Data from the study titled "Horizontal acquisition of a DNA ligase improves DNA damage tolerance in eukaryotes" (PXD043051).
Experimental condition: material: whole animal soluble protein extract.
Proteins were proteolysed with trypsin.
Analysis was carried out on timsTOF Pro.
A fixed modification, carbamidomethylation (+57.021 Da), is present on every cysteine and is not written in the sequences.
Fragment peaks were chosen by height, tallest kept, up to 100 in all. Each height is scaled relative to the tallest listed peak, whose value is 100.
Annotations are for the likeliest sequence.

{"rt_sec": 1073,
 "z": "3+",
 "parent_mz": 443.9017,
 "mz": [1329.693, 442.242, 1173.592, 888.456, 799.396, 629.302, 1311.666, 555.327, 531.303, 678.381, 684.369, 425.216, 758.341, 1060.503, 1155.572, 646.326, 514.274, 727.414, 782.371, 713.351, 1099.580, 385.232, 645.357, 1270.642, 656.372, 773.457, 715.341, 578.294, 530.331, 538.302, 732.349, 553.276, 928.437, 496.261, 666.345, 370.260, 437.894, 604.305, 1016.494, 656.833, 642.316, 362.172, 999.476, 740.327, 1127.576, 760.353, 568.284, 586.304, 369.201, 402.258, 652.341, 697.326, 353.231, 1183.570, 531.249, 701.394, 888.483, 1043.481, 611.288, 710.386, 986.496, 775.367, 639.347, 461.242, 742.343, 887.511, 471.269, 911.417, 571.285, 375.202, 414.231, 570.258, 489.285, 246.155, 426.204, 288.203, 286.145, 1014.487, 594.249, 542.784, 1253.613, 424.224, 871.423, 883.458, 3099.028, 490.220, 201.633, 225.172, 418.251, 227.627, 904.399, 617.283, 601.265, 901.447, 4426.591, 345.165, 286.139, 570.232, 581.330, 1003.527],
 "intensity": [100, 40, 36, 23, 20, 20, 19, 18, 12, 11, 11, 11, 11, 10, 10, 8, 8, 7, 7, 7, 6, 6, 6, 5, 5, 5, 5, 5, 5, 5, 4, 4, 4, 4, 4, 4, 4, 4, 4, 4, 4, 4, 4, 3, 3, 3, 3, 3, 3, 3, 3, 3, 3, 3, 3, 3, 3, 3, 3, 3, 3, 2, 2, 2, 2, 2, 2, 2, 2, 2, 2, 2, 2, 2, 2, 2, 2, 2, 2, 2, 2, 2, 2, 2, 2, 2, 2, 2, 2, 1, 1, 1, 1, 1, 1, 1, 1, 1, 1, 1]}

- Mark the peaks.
  402.258 [y3 +ARR], 201.633 [y3 2+], 531.303 [y4 +E], 646.326 [y5 +D], 775.367 [y6 +E], 888.456 [y7 +L], 1060.503 [y9 +GD], 1173.592 [y10 +L], 442.242 [b4], 555.327 [b5 +L], 684.369 [b6 +E], 799.396 [b7 +D], 928.437 [b8 +E], 999.476 [b9 +A], 1155.572 [b10 +R], 578.294 [b10 2+], 385.232 [y3-NH3], 514.274 [y4-NH3], 629.302 [y5-NH3], 758.341 [y6-NH3], 871.423 [y7-NH3], 1043.481 [y9-NH3], 425.216 [b4-NH3], 538.302 [b5-NH3], 782.371 [b7-NH3], 911.417 [b8-NH3], 656.372 [a6], 1127.576 [a10], 437.894 [precursor-H2O 3+], 1329.693 [precursor], 286.139 [internal LGD]

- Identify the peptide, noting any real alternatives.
  RLGDLEDEARR
Assignment confidence: 0.99

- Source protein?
  IF rod domain-containing protein (EDS130_LOCUS3752, A0A813RAY7, Adineta ricciae), residues 225 to 235 (shared; other genes: 4).

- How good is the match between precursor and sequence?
  We calculate m/z 443.9005, so the error is +2.7 ppm.

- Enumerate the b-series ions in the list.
  b4, b5, b6, b7, b8, b9 and b10.

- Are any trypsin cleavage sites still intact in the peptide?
  2, on the C-terminal side of R1 and R10.